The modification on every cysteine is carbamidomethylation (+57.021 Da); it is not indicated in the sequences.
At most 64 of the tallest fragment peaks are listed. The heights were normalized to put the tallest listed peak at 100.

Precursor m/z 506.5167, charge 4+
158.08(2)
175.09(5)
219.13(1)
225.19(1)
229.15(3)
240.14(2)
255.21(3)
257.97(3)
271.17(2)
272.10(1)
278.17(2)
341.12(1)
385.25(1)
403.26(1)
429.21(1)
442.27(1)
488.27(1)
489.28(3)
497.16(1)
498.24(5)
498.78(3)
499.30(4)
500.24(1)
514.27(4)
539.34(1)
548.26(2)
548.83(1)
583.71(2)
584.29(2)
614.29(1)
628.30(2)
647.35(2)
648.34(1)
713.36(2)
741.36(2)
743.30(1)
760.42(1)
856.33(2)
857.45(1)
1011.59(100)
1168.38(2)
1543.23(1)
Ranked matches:
  KEGATVLDHSGAPLDEKQK (90%)
Mass error: -0.2 ppm
Explained intensity: 7%
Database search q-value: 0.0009
Protein match: Isoaspartyl peptidase (iaaA, P37595)
Protein positions: 158-176
Species: Escherichia coli
Measured neutral mass: 2022.038 Da
Residues whose order the peaks leave open: K1-D15, E16-K19
Explained peaks: 240.14 -> b2-H2O, 498.24 -> b15+++, 514.27 -> y4-H2O

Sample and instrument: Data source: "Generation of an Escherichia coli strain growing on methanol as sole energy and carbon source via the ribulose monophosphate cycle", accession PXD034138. Origin (species): Escherichia coli. The digest was prepared with trypsin. Measurements were performed with Orbitrap Fusion Lumos as the instrument. Fragments were measured at unit resolution, so match them within 0.5 m/z.